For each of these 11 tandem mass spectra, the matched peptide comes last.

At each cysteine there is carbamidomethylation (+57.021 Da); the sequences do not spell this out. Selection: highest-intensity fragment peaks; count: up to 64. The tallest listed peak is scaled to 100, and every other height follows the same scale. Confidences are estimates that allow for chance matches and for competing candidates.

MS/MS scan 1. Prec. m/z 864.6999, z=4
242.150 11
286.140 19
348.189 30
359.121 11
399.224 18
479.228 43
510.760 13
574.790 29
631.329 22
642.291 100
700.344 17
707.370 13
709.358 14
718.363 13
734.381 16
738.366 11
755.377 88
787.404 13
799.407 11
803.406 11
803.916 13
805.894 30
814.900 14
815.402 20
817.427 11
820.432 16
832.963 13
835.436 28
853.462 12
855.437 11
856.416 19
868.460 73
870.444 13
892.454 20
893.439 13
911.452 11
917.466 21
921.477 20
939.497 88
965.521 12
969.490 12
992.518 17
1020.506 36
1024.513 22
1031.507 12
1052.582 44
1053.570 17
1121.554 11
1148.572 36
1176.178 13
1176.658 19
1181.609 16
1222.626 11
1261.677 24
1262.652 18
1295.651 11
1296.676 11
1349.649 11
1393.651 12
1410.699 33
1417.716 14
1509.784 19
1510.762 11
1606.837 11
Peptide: IVHELDQGQQLSSIGVELVDNELAILYMNSK
Estimated probability: 99%
Alternatives: none found
Formula: C151H247N39O51S
Monoisotopic mass: 3454.7654 Da
Mass error: +1.5 ppm
Protein's organism: Homo sapiens
Order taken from the database: I1-D6, I14-G15, V16-E17, N29-K31
Assigned peaks:
  242.150 internal QL
  286.140 internal GVE
  348.189 y3
  359.121 internal DNE
  399.224 internal IGVE
  479.228 y4
  510.760 b9²⁺
  574.790 b10²⁺
  631.329 b11²⁺
  642.291 y5
  707.370 b6
  709.358 b13-H2O²⁺
  718.363 b13²⁺
  755.377 y6
  803.406 b15²⁺
  817.427 b7-H2O
  835.436 b7
  868.460 y7
  892.454 b8
  917.466 b17²⁺
  921.477 y8-H2O
  939.497 y8
  992.518 a9
  1020.506 b9
  1052.582 y9
  1148.572 b10
  1181.609 y10
  1295.651 y11
  1393.651 y12-NH3
  1410.699 y12
  1417.716 b13-H2O
  1509.784 y13

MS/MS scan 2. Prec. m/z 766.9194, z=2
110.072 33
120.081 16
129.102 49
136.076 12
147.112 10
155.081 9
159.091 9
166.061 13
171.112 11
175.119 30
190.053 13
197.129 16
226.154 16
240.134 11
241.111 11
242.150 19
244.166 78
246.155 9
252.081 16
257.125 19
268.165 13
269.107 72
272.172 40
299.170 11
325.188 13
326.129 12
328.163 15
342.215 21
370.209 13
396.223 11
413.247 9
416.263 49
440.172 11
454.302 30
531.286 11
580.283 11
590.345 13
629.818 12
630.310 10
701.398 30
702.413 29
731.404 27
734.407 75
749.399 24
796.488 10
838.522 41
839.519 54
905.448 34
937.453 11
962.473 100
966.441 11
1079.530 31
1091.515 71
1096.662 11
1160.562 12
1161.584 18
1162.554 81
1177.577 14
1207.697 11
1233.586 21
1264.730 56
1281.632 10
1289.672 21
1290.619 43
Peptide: MHGGGPTVTAGLPLPK
Estimated probability: 99%
Alternatives: none found
Formula: C68H113N19O19S
Monoisotopic mass: 1531.8181 Da
Mass error: +4.0 ppm
Protein's organism: Homo sapiens
Order taken from the database: P6-V8, T9-G11, P13-L14
Assigned peaks:
  110.072 imm. H
  129.102 y1-H2O
  147.112 y1
  226.154 y2-H2O
  241.111 a2
  242.150 internal AGL
  244.166 y2
  268.165 internal GLP
  269.107 b2
  326.129 b3
  440.172 b5
  454.302 y4
  701.398 y15²⁺
  796.488 y8
  966.441 b11
  1079.530 b12
  1207.697 y13
  1264.730 y14
  1289.672 b14

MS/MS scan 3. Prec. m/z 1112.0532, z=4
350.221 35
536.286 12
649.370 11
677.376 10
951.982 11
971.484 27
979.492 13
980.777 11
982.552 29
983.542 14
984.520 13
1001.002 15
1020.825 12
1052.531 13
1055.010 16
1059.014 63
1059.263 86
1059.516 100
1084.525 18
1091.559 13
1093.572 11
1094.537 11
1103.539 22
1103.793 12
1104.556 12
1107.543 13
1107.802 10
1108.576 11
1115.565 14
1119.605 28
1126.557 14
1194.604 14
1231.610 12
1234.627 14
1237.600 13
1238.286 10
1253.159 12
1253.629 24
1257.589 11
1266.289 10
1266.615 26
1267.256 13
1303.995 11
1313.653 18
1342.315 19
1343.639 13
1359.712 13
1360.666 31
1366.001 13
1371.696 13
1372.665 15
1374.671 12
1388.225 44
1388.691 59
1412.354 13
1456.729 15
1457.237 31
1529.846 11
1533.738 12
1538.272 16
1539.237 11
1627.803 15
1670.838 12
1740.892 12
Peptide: LVHADLSEFNMLYHGGGVYIIDVSQSVEHDHPHALEFLR
Estimated probability: 90%
Alternatives: none found
Formula: C201H298N54O59S
Monoisotopic mass: 4444.1699 Da
Mass error: +3.1 ppm
Protein's organism: Homo sapiens
Order taken from the database: L1-V2, S7-N10, H14-G15, G16-D22, V23-E28, P32-R39
Assigned peaks:
  350.221 b3
  536.286 b5
  649.370 b6
  971.484 y26³⁺
  982.552 y8
  1001.002 y17²⁺
  1059.014 y37⁴⁺
  1059.263 y37⁴⁺ 13C
  1059.516 y37⁴⁺ 13C2
  1107.543 precursor-H2O⁴⁺
  1107.802 precursor-NH3⁴⁺
  1119.605 y9
  1126.557 b10
  1234.627 y10
  1257.589 b11
  1266.289 y33³⁺
  1266.615 y33³⁺ 13C
  1303.995 y34³⁺
  1342.315 y35³⁺
  1359.712 y24²⁺
  1366.001 y36³⁺
  1371.696 y11
  1456.729 y26²⁺
  1457.237 y26²⁺ 13C
  1533.738 b13
  1538.272 y27²⁺

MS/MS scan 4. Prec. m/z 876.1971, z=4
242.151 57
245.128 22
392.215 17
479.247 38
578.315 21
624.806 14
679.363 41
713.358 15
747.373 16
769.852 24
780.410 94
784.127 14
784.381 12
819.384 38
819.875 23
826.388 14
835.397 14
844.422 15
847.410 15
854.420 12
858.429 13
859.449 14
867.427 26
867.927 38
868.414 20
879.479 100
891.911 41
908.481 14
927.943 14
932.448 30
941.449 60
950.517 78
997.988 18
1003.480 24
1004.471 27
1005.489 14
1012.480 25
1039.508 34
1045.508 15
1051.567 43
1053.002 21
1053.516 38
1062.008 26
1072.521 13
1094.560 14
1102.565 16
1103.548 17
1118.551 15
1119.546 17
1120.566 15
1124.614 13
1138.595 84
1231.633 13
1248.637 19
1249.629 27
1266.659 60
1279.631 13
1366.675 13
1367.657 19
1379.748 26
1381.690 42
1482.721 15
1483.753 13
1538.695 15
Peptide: QIPFPSGTPLHANSM(ox)VSENVIQSTAVTTVSSGTK
Estimated probability: 90%
Alternatives: none found
Formula: C150H245N41O53S
Monoisotopic mass: 3500.7457 Da
Mass error: +3.9 ppm
Protein's organism: Homo sapiens
Order taken from the database: Q1-I2, P3-N19, S31-K34
Assigned peaks:
  242.151 b2
  245.128 internal PF
  392.215 y4
  479.247 y5
  578.315 y6
  679.363 y7
  780.410 y8
  879.479 y9
  950.517 y10
  1003.480 b19-H2O²⁺
  1012.480 b19²⁺
  1051.567 y11
  1053.002 b20-H2O²⁺
  1062.008 b20²⁺
  1118.551 b21²⁺
  1119.546 y22-H2O²⁺
  1138.595 y12
  1248.637 y13-H2O
  1249.629 y13-NH3
  1266.659 y13
  1379.748 y14

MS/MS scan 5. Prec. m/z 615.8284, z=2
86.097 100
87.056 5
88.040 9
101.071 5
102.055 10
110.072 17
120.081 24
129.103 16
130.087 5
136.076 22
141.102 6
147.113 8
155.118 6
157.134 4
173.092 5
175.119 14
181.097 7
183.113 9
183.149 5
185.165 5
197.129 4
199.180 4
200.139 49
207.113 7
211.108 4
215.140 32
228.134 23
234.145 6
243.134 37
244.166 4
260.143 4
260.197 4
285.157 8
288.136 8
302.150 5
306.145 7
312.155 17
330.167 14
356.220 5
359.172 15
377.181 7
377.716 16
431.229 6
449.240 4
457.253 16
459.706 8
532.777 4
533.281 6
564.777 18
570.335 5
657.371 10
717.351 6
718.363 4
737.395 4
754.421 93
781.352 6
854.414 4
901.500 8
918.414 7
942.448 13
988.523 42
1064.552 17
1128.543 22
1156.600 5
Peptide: LESFPSIGPQR
Estimated probability: 99%
Alternatives: none found
Formula: C55H87N15O17
Monoisotopic mass: 1229.6404 Da
Mass error: +1.5 ppm
Protein's organism: Homo sapiens
Order taken from the database: L1-E2, G8-Q10
Assigned peaks:
  86.097 imm. L/I
  101.071 imm. Q
  102.055 imm. E
  120.081 imm. F
  175.119 y1
  215.140 a2
  243.134 b2
  312.155 b3-H2O
  330.167 b3
  377.716 y7²⁺
  457.253 y4
  570.335 y5
  657.371 y6
  737.395 y7-NH3
  754.421 y7
  901.500 y8
  988.523 y9

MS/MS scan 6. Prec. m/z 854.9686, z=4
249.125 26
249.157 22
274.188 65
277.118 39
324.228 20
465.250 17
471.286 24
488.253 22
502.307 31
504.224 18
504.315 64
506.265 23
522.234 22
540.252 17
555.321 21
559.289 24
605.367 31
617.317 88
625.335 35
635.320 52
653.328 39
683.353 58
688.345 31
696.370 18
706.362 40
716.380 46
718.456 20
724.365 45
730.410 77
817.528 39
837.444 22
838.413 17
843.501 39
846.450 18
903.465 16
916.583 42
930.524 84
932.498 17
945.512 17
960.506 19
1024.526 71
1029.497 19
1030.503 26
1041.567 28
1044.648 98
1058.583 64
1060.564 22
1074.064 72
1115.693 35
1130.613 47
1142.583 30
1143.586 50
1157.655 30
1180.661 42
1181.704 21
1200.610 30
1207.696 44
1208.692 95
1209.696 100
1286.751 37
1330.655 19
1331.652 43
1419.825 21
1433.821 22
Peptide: ATISPLHLAAYHGHHQALEVLVQSLLDLDVR
Estimated probability: 90%
Alternatives: none found
Formula: C154H246N44O44
Monoisotopic mass: 3415.8365 Da
Mass error: +2.6 ppm
Protein's organism: Homo sapiens
Order taken from the database: A1-L6, H7-A17, L18-E19, L28-D29, V30-R31
Assigned peaks:
  274.188 y2
  502.307 y4
  617.317 y5
  683.353 b19³⁺
  716.380 b20³⁺
  730.410 y6
  843.501 y7
  903.465 b17²⁺
  930.524 y8
  945.512 y25³⁺
  1024.526 b19²⁺
  1041.567 y9-NH3
  1058.583 y9
  1074.064 b20²⁺
  1130.613 b21²⁺
  1157.655 y10

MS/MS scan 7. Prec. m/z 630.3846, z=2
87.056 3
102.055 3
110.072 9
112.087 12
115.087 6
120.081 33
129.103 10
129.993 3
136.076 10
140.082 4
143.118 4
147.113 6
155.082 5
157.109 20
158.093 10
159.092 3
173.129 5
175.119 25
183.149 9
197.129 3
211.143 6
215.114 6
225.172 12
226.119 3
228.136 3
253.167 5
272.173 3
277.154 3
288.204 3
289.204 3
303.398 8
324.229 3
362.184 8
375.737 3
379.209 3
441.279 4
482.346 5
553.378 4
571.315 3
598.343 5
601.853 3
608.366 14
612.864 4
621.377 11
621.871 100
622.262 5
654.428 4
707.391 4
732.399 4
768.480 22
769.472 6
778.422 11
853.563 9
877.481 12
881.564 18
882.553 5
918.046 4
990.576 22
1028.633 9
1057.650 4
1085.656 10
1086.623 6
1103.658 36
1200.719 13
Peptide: RILVATNLFGR
Estimated probability: 99%
Alternatives: none found
Formula: C57H98N18O14
Monoisotopic mass: 1258.7510 Da
Mass error: +2.9 ppm
Order taken from the database: none
Assigned peaks:
  87.056 imm. N
  112.087 imm. R-NH3
  120.081 imm. F
  157.109 y1-H2O
  158.093 y1-NH3
  175.119 y1
  215.114 y2-NH3
  228.136 internal NL
  253.167 b2-NH3
  362.184 y3-NH3
  375.737 b7-H2O²⁺
  379.209 y3
  441.279 b8²⁺
  482.346 b4
  553.378 b5
  621.377 precursor-H2O²⁺
  621.871 precursor-NH3²⁺
  654.428 b6
  707.391 y6
  768.480 b7
  778.422 y7
  853.563 a8
  877.481 y8
  881.564 b8
  990.576 y9
  1028.633 b9
  1057.650 a10
  1085.656 b10
  1086.623 y10-NH3
  1103.658 y10

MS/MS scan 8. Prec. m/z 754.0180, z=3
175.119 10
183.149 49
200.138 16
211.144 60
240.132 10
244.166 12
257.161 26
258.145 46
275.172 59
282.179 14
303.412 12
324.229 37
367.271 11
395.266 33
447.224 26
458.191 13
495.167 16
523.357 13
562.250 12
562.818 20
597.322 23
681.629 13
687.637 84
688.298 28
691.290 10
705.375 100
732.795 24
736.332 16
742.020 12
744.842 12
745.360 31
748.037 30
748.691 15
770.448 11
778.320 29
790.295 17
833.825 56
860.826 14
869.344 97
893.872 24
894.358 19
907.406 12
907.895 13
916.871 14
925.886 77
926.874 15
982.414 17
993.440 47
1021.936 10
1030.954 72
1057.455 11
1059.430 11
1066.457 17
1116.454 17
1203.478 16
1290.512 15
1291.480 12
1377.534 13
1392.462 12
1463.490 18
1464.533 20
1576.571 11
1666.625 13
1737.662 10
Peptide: KAPLLASDSSSSGGSHSEDGDQK
Estimated probability: 99%
Alternatives: none found
Formula: C90H146N28O40
Monoisotopic mass: 2259.0251 Da
Mass error: +3.1 ppm
Protein's organism: Homo sapiens
Order taken from the database: G14-S15, G20-D21
Assigned peaks:
  183.149 internal PL-CO
  200.138 b2
  211.144 internal PL
  257.161 y2-H2O
  258.145 y2-NH3
  275.172 y2
  282.179 internal APL
  324.229 internal PLL
  395.266 internal APLL
  447.224 y4
  458.191 y8²⁺
  523.357 b5
  562.250 y5
  597.322 internal PLLASD
  687.637 y21³⁺
  691.290 y6
  732.795 y15²⁺
  778.320 y7
  790.295 y16²⁺
  833.825 y17²⁺
  860.826 y18-NH3²⁺
  869.344 y18²⁺
  907.406 b19²⁺
  916.871 y19-H2O²⁺
  925.886 y19²⁺
  982.414 y20²⁺
  993.440 b21²⁺
  1021.936 y21-H2O²⁺
  1030.954 y21²⁺
  1057.455 b22²⁺
  1059.430 y10
  1066.457 y22²⁺
  1116.454 y11
  1203.478 y12
  1290.512 y13
  1377.534 y14
  1666.625 y17
  1737.662 y18

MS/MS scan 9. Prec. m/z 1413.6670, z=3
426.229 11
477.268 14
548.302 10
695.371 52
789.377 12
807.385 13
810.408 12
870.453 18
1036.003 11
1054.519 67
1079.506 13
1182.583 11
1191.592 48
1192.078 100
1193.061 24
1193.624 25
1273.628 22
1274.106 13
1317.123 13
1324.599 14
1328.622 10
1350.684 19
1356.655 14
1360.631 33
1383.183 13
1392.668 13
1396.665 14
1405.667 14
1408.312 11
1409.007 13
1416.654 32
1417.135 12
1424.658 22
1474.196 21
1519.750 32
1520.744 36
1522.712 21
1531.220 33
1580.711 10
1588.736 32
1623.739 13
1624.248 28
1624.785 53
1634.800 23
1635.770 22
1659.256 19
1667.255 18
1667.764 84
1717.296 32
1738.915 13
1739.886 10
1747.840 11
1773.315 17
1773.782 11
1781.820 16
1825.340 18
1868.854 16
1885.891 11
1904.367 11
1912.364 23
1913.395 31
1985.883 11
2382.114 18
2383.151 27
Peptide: GVLFSSSEVSADNVQSSYPQSANHLDYSSKPFDFASSVGK
Estimated probability: 90%
Alternatives: none found
Formula: C186H276N48O66
Monoisotopic mass: 4237.9716 Da
Mass error: +1.8 ppm
Protein's organism: Homo sapiens
Order taken from the database: G1-E8, A11-V14, S16-Y18, P19-H24, S28-K30, P31-F32, S36-K40
Assigned peaks:
  477.268 y5
  548.302 y6
  695.371 y7
  789.377 b8-H2O
  807.385 b8
  810.408 y8
  1054.519 y10
  1182.583 y22-H2O²⁺
  1191.592 y22²⁺
  1356.655 y13
  1360.631 b26²⁺
  1392.668 b14
  1519.750 y14
  1520.744 b15
  1623.739 y30²⁺
  1624.248 y30²⁺ 13C
  1634.800 y15
  1667.255 y31²⁺
  1747.840 y16
  2382.114 y22

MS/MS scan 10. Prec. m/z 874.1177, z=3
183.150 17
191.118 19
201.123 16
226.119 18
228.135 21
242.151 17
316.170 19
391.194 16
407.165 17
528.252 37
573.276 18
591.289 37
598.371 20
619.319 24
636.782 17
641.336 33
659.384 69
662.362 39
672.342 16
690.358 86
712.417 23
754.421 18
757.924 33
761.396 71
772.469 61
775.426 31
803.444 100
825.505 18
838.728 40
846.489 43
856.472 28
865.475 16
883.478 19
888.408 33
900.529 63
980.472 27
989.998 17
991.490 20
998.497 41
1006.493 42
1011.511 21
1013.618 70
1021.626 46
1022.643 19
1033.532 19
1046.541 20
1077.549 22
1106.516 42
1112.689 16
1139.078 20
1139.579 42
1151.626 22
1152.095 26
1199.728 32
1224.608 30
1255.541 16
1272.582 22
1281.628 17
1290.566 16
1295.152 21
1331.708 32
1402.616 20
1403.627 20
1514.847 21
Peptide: AFPFHLMFDPSMSVLQLGEGLRK
Estimated probability: 90%
Alternatives: none found
Formula: C121H186N30O31S2
Monoisotopic mass: 2619.3342 Da
Mass error: -1.1 ppm
Protein's organism: Homo sapiens
Order taken from the database: A1-P3, F4-F8, P10-M12, G18-K23
Assigned peaks:
  191.118 a2
  316.170 b3
  659.384 y6
  757.924 y14²⁺
  772.469 y7
  900.529 y8
  991.490 b8
  1013.618 y9
  1106.516 b9
  1112.689 y10
  1199.728 y11
  1272.582 b11-H2O
  1403.627 b12-H2O
  1514.847 y14

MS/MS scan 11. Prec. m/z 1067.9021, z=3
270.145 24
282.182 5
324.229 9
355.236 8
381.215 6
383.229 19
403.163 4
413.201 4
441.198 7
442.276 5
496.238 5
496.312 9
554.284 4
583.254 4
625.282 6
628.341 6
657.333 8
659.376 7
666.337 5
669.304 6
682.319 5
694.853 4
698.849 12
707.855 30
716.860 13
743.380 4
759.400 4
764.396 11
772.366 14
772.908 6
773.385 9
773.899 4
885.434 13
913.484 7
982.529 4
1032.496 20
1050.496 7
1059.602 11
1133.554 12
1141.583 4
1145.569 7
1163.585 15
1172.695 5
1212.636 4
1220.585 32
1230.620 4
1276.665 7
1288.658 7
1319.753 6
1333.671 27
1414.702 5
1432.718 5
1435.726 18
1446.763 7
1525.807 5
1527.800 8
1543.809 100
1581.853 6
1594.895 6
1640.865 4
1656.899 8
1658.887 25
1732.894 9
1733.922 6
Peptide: TPAIIYSVHTM(ox)TTLIPILSTFLFEDFSK
Estimated probability: 99%
Alternatives: none found
Formula: C151H233N31O43S
Monoisotopic mass: 3200.6719 Da
Mass error: +3.9 ppm
Protein's organism: Homo sapiens
Order taken from the database: T1-A3, S7-H9, T10-M11, L22-F23, F26-K28
Assigned peaks:
  270.145 b3
  282.182 internal PAI
  324.229 internal LIP
  355.236 a4
  381.215 y3
  383.229 b4
  496.238 y4
  496.312 b5
  625.282 y5
  657.333 b12-H2O²⁺
  659.376 b6
  666.337 b12²⁺
  707.855 b13-H2O²⁺
  716.860 b13²⁺
  764.396 b14-H2O²⁺
  885.434 y7
  982.529 b9
  1032.496 y8
  1133.554 y9
  1220.585 y10
  1230.620 b11
  1333.671 y11
  1414.702 b13-H2O
  1432.718 b13
  1446.763 y12
  1525.807 y13-H2O
  1527.800 b14-H2O
  1543.809 y13
  1594.895 b15-CH4SO
  1640.865 b15-H2O
  1656.899 y14
  1658.887 b15

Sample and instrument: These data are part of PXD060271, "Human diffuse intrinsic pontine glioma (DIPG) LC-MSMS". Organism: Homo sapiens. Conditions of this sample: material: cells; extract: anti-Flag immunoprecipitation. The proteins had been digested by trypsin. Fragmentation: HCD; instrument: Q Exactive HF.